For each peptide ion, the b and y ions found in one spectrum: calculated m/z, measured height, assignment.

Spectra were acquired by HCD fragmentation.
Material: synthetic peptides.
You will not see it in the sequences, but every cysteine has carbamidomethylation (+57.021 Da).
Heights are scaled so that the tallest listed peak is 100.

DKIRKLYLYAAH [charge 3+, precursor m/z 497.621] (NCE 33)
[156.077, 100%] "y1"
[227.114, 20%] "y2"
[231.111, 1%] "y4 2+"
[244.129, 4%] "b2"
[287.653, 1%] "y5 2+"
[298.151, 12%] "y3"
[321.208, 2%] "b5 2+"
[357.213, 2%] "b3"
[369.184, 1%] "y6 2+"
[377.750, 13%] "b6 2+"
[459.282, 29%] "b7 2+"
[461.214, 21%] "y4"
[515.824, 8%] "b8 2+"
[567.825, 3%] "y9 2+"
[574.298, 9%] "y5"
[597.356, 2%] "b9 2+"
[624.367, 10%] "y10 2+"
[632.874, 3%] "b10 2+"
[641.409, 3%] "b5"
[668.393, 4%] "b11 2+"
[737.362, 3%] "y6"
[754.493, 2%] "b6"
[917.557, 1%] "b7"

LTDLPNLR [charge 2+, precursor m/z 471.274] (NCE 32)
[175.119, 6%] "y1"
[215.139, 16%] "b2"
[250.153, 2%] "y4 2+"
[288.203, 2%] "y2"
[330.166, 28%] "b3"
[402.246, 3%] "y3"
[499.299, 100%] "y4"
[612.383, 71%] "y5"
[727.410, 92%] "y6"
[828.457, 44%] "y7"

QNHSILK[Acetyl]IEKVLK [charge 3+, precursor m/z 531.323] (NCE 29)
[147.113, 74%] "y1"
[243.109, 12%] "b2"
[260.197, 38%] "y2"
[290.646, 3%] "b5 2+"
[308.705, 4%] "y5 2+"
[359.265, 16%] "y3"
[365.247, 24%] "y6 2+"
[380.168, 14%] "b3"
[432.240, 26%] "b7 2+"
[450.300, 39%] "y7 2+"
[467.200, 5%] "b4"
[487.360, 22%] "y4"
[488.782, 3%] "b8 2+"
[506.842, 50%] "y8 2+"
[553.304, 4%] "b9 2+"
[563.384, 6%] "y9 2+"
[580.284, 17%] "b5"
[606.900, 53%] "y10 2+"
[616.403, 91%] "y5"
[666.885, 22%] "b11 2+"
[675.429, 76%] "y11 2+"
[693.368, 69%] "b6"
[723.427, 15%] "b12 2+"
[729.487, 100%] "y6"
[732.451, 29%] "y12 2+"
[863.473, 23%] "b7"
[899.592, 46%] "y7"
[1012.677, 15%] "y8"
[1105.600, 6%] "b9"

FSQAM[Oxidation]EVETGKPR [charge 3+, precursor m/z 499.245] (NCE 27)
[235.108, 29%] "b2"
[272.172, 19%] "y2"
[279.672, 15%] "y5 2+"
[344.193, 8%] "y6 2+"
[363.166, 5%] "b3"
[393.727, 11%] "y7 2+"
[400.267, 3%] "y3"
[434.203, 4%] "b4"
[457.288, 18%] "y4"
[458.248, 12%] "y8 2+"
[531.766, 31%] "y9 2+"
[558.336, 26%] "y5"
[567.285, 100%] "y10 2+"
[581.239, 4%] "b5"
[631.314, 59%] "y11 2+"
[674.830, 96%] "y12 2+"
[687.378, 41%] "y6"
[710.281, 9%] "b6"
[786.447, 13%] "y7"
[809.350, 1%] "b7"
[915.489, 11%] "y8"
[1062.525, 4%] "y9"
[1133.562, 3%] "y10"

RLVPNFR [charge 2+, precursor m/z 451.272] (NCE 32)
[175.119, 100%] "y1"
[322.187, 9%] "y2"
[369.261, 68%] "b3"
[466.314, 4%] "b4"
[533.283, 66%] "y4"
[580.357, 64%] "b5"
[727.425, 21%] "b6"
[745.436, 66%] "y6"

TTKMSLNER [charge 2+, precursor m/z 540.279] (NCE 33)
[175.119, 5%] "y1"
[203.103, 7%] "b2"
[331.198, 3%] "b3"
[418.204, 8%] "y3"
[439.232, 33%] "y7 2+"
[462.238, 7%] "b4"
[489.755, 11%] "y8 2+"
[531.289, 12%] "y4"
[618.321, 58%] "y5"
[749.361, 100%] "y6"
[877.456, 38%] "y7"
[978.504, 2%] "y8"

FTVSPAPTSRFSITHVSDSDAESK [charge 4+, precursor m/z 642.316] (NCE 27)
[147.113, 3%] "y1"
[234.145, 11%] "y2"
[249.123, 24%] "b2"
[348.192, 1%] "b3"
[434.225, 6%] "y4"
[435.224, 6%] "b4"
[537.739, 6%] "y10 2+"
[588.262, 5%] "y11 2+"
[636.284, 3%] "y6"
[655.317, 14%] "y18 3+"
[678.996, 6%] "y19 3+"
[711.347, 96%] "y20 3+"
[711.680, 100%] "b20 3+"
[740.357, 83%] "y21 3+"
[751.310, 3%] "y7"
[773.380, 50%] "y22 3+"
[807.063, 14%] "y23 3+"
[807.384, 13%] "b23 3+"
[838.342, 20%] "y8"
[937.411, 7%] "y9"
[982.471, 18%] "y18 2+"
[1017.990, 2%] "y19 2+"
[1044.547, 1%] "b10"
[1066.516, 9%] "y20 2+"
[1067.016, 9%] "b20 2+"
[1074.470, 2%] "y10"
[1110.032, 4%] "y21 2+"

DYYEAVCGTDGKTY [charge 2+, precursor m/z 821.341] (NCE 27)
[182.081, 22%] "y1"
[279.098, 76%] "b2"
[283.129, 45%] "y2"
[411.224, 10%] "y3"
[442.161, 46%] "b3"
[451.190, 3%] "y8 2+"
[468.245, 26%] "y4"
[500.724, 1%] "y9 2+"
[536.242, 1%] "y10 2+"
[571.203, 38%] "b4"
[583.272, 19%] "y5"
[600.764, 2%] "y11 2+"
[642.241, 62%] "b5"
[680.280, 1%] "b12 2+"
[682.295, 10%] "y12 2+"
[684.320, 10%] "y6"
[730.804, 1%] "b13 2+"
[741.341, 59%] "y7"
[901.372, 100%] "y8"
[958.361, 2%] "b8"
[1000.440, 53%] "y9"
[1059.409, 2%] "b9"
[1071.478, 57%] "y10"
[1200.520, 32%] "y11"
[1231.457, 1%] "b11"
[1363.583, 10%] "y12"

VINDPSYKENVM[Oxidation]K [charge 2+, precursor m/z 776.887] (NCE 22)
[147.113, 14%] "y1"
[213.160, 29%] "b2"
[294.148, 23%] "y2"
[327.203, 20%] "b3"
[442.230, 86%] "b4"
[507.260, 11%] "y4"
[556.276, 49%] "y9 2+"
[613.790, 14%] "y10 2+"
[636.302, 9%] "y5"
[670.811, 100%] "y11 2+"
[703.835, 9%] "b12 2+"
[727.353, 23%] "y12 2+"
[764.397, 9%] "y6"
[1046.515, 11%] "b9"
[1111.545, 100%] "y9"
[1226.572, 11%] "y10"
[1259.627, 14%] "b11"
[1340.615, 20%] "y11"
[1406.662, 9%] "b12"

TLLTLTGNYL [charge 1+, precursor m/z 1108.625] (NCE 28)
[215.139, 65%] "b2"
[295.165, 9%] "y2"
[328.223, 43%] "b3"
[409.208, 5%] "y3"
[429.271, 83%] "b4"
[466.230, 5%] "y4"
[542.355, 37%] "b5"
[567.277, 49%] "y5"
[643.403, 39%] "b6"
[680.361, 35%] "y6"
[700.424, 13%] "b7"
[781.409, 23%] "y7"
[814.467, 32%] "b8"
[894.493, 12%] "y8"
[977.530, 100%] "b9"

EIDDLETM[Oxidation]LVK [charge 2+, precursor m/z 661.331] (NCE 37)
[147.113, 100%] "y1"
[243.134, 58%] "b2"
[246.181, 69%] "y2"
[358.161, 13%] "b3"
[359.265, 52%] "y3"
[425.241, 4%] "y7 2+"
[473.188, 55%] "b4"
[506.301, 35%] "y4"
[540.268, 14%] "y9 2+"
[586.272, 8%] "b5"
[607.348, 100%] "y5"
[736.391, 88%] "y6"
[816.362, 6%] "b7"
[849.475, 34%] "y7"
[964.502, 23%] "y8"
[1079.529, 47%] "y9"

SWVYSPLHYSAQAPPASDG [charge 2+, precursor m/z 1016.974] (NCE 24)
[274.119, 5%] "b2"
[278.098, 1%] "y3"
[373.187, 5%] "b3"
[446.188, 8%] "y5"
[536.250, 1%] "b4"
[543.241, 100%] "y6"
[614.278, 13%] "y7"
[623.282, 2%] "b5"
[742.337, 2%] "y8"
[745.857, 3%] "b13 2+"
[794.383, 3%] "b14 2+"
[813.374, 1%] "y9"
[830.884, 2%] "y16 2+"
[842.910, 2%] "b15 2+"
[878.428, 3%] "b16 2+"
[921.944, 3%] "b17 2+"
[970.478, 2%] "b8"
[979.458, 2%] "b18 2+"
[1133.542, 2%] "b9"
[1220.573, 3%] "b10"
[1291.611, 2%] "b11"
[1410.665, 3%] "y14"
[1419.669, 9%] "b12"
[1490.706, 46%] "b13"
[1497.697, 2%] "y15"
[1587.759, 2%] "b14"